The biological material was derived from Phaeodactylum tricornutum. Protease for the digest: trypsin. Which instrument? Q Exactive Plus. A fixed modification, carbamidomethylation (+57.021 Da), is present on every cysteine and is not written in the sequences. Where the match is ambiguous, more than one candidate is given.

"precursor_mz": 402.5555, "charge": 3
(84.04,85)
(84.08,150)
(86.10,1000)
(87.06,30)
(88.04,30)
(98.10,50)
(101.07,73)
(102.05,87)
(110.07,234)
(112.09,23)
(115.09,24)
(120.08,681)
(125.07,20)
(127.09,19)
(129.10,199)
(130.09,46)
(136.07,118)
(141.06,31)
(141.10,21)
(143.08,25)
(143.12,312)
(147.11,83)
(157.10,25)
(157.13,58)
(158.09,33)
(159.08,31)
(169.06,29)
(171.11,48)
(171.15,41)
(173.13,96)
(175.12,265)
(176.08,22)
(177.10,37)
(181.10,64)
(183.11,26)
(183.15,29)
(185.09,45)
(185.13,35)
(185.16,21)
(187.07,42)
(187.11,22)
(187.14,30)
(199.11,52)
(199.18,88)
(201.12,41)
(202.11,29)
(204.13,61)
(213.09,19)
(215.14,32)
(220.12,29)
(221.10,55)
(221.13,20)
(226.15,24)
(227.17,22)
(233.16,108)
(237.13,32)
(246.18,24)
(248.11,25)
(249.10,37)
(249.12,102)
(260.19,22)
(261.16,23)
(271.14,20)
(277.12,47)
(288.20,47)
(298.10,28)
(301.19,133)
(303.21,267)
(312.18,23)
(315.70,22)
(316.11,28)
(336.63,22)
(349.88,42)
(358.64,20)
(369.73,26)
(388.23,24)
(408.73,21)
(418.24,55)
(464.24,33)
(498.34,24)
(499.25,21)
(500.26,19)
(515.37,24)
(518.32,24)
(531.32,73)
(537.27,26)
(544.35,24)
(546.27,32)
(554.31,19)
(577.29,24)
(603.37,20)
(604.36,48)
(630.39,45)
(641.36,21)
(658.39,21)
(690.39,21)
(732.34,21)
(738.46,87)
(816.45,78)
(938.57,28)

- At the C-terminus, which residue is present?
  Arginine, written R.

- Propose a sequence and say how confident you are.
  1. LFEGEVLDKR, 99%

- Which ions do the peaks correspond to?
  E-H2O immonium 84.04; K-NH3 immonium 84.08; L/I immonium 86.10; D immonium 88.04; E immonium 102.05; R-NH3 immonium 112.09; F immonium 120.08; y1-NH3 158.09; EG-CO internal 159.08; EG-H2O internal 169.06; y1 175.12; EG internal 187.07; a2 233.16; FE-CO internal 249.12; b2 261.16; FE internal 277.12; EGE-H2O internal 298.10; y2 303.21; y5^2 315.70; EGE internal 316.11; y7^2 408.73; y3 418.24; y8-H2O^2 464.24; y4 531.32; y5 630.39; y7 816.45

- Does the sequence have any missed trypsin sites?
  Yes, 1: after K9.

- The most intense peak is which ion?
  Ion L/I immonium is the peak at m/z 86.10: the immonium ion of leucine or isoleucine.